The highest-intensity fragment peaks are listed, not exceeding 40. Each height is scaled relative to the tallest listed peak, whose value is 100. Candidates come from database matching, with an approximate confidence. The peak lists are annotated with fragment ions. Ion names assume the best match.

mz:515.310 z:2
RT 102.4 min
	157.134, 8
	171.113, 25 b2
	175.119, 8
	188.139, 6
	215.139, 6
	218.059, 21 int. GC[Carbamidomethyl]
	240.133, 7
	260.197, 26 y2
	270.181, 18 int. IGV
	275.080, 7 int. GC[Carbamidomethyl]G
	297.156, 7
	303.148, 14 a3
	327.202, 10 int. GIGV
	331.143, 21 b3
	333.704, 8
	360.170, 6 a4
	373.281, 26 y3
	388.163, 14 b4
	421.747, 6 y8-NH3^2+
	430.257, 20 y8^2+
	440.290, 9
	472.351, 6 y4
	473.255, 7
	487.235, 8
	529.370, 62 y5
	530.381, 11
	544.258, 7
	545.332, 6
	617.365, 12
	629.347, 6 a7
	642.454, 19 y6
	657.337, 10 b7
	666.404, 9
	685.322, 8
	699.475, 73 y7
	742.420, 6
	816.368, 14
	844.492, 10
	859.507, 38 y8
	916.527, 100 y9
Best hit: LGC[Carbamidomethyl]GIGVILK
How sure: high
Modified residues: carbamidomethylation on C3
Molecular formula: C46H84N12O12S
Explained intensity: 77%
Bond coverage: 8 of 9
Observed mass: 1028.605 Da
Order not shown by the fragments: L9-K10

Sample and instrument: Taxonomy: Aquifex aeolicus. Proteins were digested with trypsin. Instrument: Q Exactive (fragmentation by HCD).